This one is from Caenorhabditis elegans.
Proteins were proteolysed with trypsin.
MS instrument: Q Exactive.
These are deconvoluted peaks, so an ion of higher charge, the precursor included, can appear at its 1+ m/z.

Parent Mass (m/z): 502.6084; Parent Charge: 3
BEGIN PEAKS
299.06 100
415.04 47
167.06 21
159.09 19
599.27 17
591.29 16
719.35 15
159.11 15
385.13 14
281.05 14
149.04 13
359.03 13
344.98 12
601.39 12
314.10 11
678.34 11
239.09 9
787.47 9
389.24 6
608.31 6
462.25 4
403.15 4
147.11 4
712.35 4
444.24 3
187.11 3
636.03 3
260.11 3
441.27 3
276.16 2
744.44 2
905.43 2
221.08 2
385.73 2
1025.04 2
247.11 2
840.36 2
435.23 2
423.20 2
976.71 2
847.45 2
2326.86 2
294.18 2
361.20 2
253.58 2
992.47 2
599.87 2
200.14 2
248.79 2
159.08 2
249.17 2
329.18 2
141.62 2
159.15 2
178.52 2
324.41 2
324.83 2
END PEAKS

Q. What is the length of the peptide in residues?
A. Residues: 12.

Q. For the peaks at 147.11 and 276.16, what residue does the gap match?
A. Spacing 129.05 -> glutamate (E), residue mass 129.04.

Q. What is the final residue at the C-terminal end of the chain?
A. K, that is, lysine.

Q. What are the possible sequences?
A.
- RFGTEQWVLLEK - firm

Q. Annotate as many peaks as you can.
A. 147.11 (y1) | 159.09 (imm. W) | 276.16 (y2) | 361.20 (b3) | 385.73 (y6-NH3²⁺) | 389.24 (y3) | 444.24 (b4-H2O) | 462.25 (b4) | 591.29 (b5) | 601.39 (y5) | 719.35 (b6) | 787.47 (y6) | 905.43 (b7)

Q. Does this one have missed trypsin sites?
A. missed=1; after R1.

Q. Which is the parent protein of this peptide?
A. COP9/Signalosome and eIF3 complex-shared subunit 1 (cif-1, Q94261), residues 353 to 364.